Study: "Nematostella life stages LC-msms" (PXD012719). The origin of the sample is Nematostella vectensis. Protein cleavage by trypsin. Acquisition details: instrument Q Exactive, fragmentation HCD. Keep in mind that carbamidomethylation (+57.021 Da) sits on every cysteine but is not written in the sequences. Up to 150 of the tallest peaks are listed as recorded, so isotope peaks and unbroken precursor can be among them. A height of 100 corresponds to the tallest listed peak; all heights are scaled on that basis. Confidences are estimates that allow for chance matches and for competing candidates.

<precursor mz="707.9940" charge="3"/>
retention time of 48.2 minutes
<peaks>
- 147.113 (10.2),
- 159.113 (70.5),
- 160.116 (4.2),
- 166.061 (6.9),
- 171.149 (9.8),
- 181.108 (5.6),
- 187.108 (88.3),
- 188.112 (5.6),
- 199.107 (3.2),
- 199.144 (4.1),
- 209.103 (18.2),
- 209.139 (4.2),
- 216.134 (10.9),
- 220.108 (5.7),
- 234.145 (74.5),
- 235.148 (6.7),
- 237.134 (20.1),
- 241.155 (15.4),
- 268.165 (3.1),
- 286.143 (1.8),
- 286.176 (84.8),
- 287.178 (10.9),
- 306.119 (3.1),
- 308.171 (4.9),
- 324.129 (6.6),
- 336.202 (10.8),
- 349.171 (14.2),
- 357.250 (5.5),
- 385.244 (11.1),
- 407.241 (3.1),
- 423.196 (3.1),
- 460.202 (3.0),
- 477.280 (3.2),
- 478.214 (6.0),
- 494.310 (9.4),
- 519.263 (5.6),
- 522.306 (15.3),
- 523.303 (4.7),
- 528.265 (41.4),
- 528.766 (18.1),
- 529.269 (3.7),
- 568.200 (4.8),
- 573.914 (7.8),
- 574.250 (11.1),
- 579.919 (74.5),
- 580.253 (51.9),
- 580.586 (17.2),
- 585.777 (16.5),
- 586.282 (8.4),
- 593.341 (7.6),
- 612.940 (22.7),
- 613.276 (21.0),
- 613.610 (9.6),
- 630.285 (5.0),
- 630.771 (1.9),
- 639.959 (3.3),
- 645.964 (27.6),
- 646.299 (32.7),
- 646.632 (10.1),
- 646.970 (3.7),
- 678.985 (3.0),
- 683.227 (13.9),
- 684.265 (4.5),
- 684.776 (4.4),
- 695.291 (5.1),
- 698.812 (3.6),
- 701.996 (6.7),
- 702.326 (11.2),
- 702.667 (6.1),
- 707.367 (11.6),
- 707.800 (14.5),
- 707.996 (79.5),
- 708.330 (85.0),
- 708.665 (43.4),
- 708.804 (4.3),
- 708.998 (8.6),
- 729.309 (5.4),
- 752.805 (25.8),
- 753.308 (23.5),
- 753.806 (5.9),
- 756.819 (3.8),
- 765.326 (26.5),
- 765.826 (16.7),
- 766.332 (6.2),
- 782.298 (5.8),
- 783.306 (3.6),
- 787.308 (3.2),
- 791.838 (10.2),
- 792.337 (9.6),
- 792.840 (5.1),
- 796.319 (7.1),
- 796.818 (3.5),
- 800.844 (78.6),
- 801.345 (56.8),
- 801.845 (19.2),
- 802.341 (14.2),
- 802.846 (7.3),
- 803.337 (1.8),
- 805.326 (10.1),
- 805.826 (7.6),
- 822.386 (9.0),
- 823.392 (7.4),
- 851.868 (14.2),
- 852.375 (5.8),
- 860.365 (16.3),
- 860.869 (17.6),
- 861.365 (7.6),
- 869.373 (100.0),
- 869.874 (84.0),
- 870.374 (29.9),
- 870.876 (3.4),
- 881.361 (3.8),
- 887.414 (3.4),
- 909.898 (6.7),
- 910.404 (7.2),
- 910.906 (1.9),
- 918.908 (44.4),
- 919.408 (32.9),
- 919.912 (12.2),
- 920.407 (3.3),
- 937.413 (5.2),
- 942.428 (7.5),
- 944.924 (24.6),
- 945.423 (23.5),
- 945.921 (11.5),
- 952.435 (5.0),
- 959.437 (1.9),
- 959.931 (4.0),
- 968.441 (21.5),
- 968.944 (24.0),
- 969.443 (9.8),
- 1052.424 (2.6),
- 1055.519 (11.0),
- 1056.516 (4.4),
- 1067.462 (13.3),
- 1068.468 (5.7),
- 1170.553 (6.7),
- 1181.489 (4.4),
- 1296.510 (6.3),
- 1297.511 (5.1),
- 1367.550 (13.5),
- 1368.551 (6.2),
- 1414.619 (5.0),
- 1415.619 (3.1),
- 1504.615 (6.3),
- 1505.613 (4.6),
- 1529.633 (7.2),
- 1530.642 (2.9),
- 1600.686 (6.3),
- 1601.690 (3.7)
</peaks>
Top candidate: SVVVHADEDDLGRGGHEDSK, probability 90%
Share of listed intensity explained: 79%
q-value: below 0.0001
Protein: Superoxide dismutase [Cu-Zn] (NEMVEDRAFT_v1g165732, A7S2P2)
Organism: Nematostella vectensis
Residues the ladder does not order: E8-D9, L11-R13, G14-H16
Interpreted peaks: y_16++ 869.373 | b_2 187.108 | prec+++ 13C 708.330 | b_3 286.176 | y_16++ 13C 869.874 | prec+++ 707.996 | y_15++ 800.844 | y_2 234.145 | a_2 159.113 | y_15++ 13C 801.345 | y_17++ 918.908 | prec+++ 13C2 708.665 | y_10++ 528.265 | y_17++ 13C 919.408 | y_18+++ 13C 646.299 | y_16++ 13C2 870.374 | y_18+++ 645.964 | y_14++ 765.326 | b_18++ 944.924 | y_18++ 13C 968.944 | b_18++ 13C 945.423 | y_17+++ 612.940 | y_18++ 968.441 | y_17+++ 13C 613.276 | int VH 237.134 | y_15++ 13C2 801.845 | int HA 209.103 | y_10++ 13C 528.766 | y_16-H2O++ 13C 860.869 | y_14++ 13C 765.826 | y_11++ 585.777 | y_16-H2O++ 860.365 | b_5 522.306 | y_15++ 13C3 802.341 | y_3 349.171 | b_10 1067.462 | y_17++ 13C2 919.912 | b_18++ 13C2 945.921 | prec-NH3+++ 702.326 | b_4 385.244 | y_10 1055.519 | y_2-H2O 216.134 | b_3 13C 287.178 | int VVH 336.202 | y_1 147.113 | y_15-H2O++ 791.838 | y_18+++ 13C2 646.632 | y_18++ 13C2 969.443 | int VV-CO 171.149 | y_15-H2O++ 13C 792.337 | y_17+++ 13C2 613.610 | a_5 494.310 | prec+++ 13C3 708.998 | y_11++ 13C 586.282 | b_6 593.341 | y_16-H2O++ 13C2 861.365 | y_14 1529.633 | y_17-H2O++ 13C 910.404 | y_2 13C 235.148 | y_17-H2O++ 909.898 | y_11 1170.553 | prec-H2O+++ 701.996 | int HAD 324.129 | y_15 1600.686 | y_14++ 13C2 766.332 | prec-NH3+++ 13C 702.667 | y_4 478.214 | b_10 13C 1068.468 | y_10-H2O++ 519.263 | int HA-CO 181.108 | b_2 13C 188.112 | a_4 357.250 | y_7 729.309 | y_15-H2O++ 13C2 792.840 | y_13 1414.619 | b_9 952.435 | int VHA 308.171 | y_10 13C 1056.516 | int VH-CO 209.139 | a_2 13C 160.116 | int VV 199.144 | y_18-NH3++ 959.931 | y_14-NH3++ 756.819 | y_10++ 13C2 529.269 | y_15 13C 1601.690 | y_18+++ 13C3 646.970 | y_13-H2O++ 698.812 | b_17++ 887.414 | y_16++ 13C3 870.876 | y_17++ 13C3 920.407 | b_3-H2O 268.165 | int VHAD 423.196 | y_13 13C 1415.619 | int VVHA 407.241 | y_4-H2O 460.202 | y_19+++ 678.985 | y_14 13C 1530.642 | y_18-H2O++ 959.437 | y_17-H2O++ 13C2 910.906